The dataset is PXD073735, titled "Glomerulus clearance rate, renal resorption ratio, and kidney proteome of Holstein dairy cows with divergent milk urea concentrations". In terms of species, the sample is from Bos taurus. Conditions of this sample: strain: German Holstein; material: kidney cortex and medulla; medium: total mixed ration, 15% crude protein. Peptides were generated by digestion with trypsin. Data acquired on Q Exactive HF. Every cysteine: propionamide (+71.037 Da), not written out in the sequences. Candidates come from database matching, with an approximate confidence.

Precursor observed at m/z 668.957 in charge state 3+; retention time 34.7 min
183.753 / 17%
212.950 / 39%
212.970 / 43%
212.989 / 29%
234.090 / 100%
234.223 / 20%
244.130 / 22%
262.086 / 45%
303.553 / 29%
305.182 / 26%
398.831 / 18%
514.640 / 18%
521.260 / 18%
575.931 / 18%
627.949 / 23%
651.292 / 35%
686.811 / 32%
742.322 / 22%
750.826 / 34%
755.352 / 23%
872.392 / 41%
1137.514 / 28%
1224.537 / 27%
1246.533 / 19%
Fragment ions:
305.182,y3 +TGK
521.260,y5 +TD
755.352,y7 +AY
1137.514,y11
1224.537,y12 +S
750.826,y14++ +EF
872.392,y17++ +SGV
262.086,b2 +SC
742.322,y14-NH3++
234.090,a2
244.130,internal SGV
What it could be:
- SCSGVEFSTSGHAYTDTGK	0.90
Modifications: only the fixed ones; Share of listed intensity explained: 53%; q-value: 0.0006; Taxon: Bos taurus